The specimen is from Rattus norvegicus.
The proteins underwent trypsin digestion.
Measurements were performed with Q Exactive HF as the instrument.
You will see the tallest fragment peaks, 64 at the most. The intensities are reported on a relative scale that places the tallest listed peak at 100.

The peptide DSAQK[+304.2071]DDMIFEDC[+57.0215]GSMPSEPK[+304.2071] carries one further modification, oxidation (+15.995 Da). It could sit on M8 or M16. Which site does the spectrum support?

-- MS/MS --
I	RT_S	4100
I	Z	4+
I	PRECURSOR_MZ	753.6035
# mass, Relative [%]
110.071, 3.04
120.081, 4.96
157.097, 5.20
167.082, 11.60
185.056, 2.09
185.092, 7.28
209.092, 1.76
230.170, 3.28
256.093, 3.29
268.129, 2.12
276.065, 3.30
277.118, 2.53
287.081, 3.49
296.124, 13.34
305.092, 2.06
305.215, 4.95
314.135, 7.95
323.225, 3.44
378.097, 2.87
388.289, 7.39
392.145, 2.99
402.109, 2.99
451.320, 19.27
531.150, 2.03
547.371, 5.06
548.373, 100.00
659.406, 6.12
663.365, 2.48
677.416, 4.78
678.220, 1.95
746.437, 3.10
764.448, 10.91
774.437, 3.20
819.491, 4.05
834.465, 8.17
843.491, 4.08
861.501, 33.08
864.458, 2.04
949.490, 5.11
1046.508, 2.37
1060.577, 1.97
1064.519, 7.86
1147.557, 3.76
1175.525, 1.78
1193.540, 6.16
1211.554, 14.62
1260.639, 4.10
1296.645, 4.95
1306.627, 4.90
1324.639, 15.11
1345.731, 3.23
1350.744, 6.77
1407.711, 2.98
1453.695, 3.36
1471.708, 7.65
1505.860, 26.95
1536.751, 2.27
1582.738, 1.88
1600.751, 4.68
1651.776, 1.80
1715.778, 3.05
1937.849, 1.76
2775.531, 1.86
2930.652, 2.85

The site that agrees with b8 at 1211.554, b9 at 1324.639 and b10 at 1471.708 is M8 and not M16. Site: M8. Peptide: DSAQK[+304.2071]DDM[+15.9949]IFEDC[+57.0215]GSMPSEPK[+304.2071].

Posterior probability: 0.99
Ions assigned:
imm(F)	120.081
int(PS-CO)	157.097
int(PS-H2O)	167.082
b2-H2O	185.056
int(PS)	185.092
b3-H2O	256.093
int(DC[+57.0215])	276.065
int(FE)	277.118
int(C[+57.0215]GS-H2O)	287.081
int(PSE-H2O)	296.124
int(C[+57.0215]GS)	305.092
whole tag	305.215
int(PSE)	314.135
int(DDM[+15.9949])	378.097
int(FED)	392.145
y1	451.320
y2	548.373
y3-H2O	659.406
int(K[+304.2071]DD)	663.365
y3	677.416
y4-H2O	746.437
y4	764.448
b5	834.465
y5-H2O	843.491
y5	861.501
b6	949.490
b7-H2O	1046.508
b7	1064.519
b8-CH4SO	1147.557
b8-H2O	1193.540
b8	1211.554
b9-CH4SO	1260.639
a9	1296.645
b9-H2O	1306.627
b9	1324.639
b10-CH4SO	1407.711
b10-H2O	1453.695
b10	1471.708
b11-CH4SO	1536.751
b11-H2O	1582.738
b11	1600.751
b12-CH4SO	1651.776
b12	1715.778